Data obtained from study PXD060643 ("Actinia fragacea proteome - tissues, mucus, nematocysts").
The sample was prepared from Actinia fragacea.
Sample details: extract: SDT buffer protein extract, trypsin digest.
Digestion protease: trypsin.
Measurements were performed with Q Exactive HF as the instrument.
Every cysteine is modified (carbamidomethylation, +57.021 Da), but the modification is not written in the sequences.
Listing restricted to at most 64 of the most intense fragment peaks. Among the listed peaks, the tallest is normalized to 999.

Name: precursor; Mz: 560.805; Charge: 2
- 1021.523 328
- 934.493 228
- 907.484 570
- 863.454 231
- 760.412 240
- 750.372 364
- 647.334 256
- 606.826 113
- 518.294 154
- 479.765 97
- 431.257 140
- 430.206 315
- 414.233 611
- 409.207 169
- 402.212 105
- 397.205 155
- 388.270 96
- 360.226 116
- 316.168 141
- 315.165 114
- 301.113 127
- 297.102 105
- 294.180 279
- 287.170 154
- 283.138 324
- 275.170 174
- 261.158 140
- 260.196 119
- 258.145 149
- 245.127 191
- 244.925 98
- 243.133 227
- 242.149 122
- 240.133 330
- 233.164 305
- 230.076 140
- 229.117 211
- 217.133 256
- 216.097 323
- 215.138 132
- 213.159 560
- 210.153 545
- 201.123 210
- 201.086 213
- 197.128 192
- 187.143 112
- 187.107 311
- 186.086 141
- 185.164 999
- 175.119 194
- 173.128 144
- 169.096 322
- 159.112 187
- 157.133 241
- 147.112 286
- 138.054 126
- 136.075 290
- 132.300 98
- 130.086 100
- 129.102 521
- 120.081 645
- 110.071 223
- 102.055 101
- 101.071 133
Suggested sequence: VSALNNIDFK, probability 0.99
PTMs: none | Calculated mass: 1119.5924 Da | Share of listed intensity explained: 29% | Bond coverage: 7 of 9 | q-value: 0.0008 | Source protein: Hemicentin-1-like (LOC116297261, A0A6P8I0R0) | Protein positions: 852-861 | Precursor neutral mass: 1119.595 Da | Order taken from the database: N5-I7
Peak identities: 120.081 is imm F, 129.102 is y1-H2O, 130.086 is y1-NH3, 147.112 is y1, 159.112 is a2, 169.096 is b2-H2O, 187.107 is b2, 240.133 is b3-H2O, 258.145 is b3, 294.180 is y2, 409.207 is y3, 750.372 is y6, 863.454 is y7, 934.493 is y8, 1021.523 is y9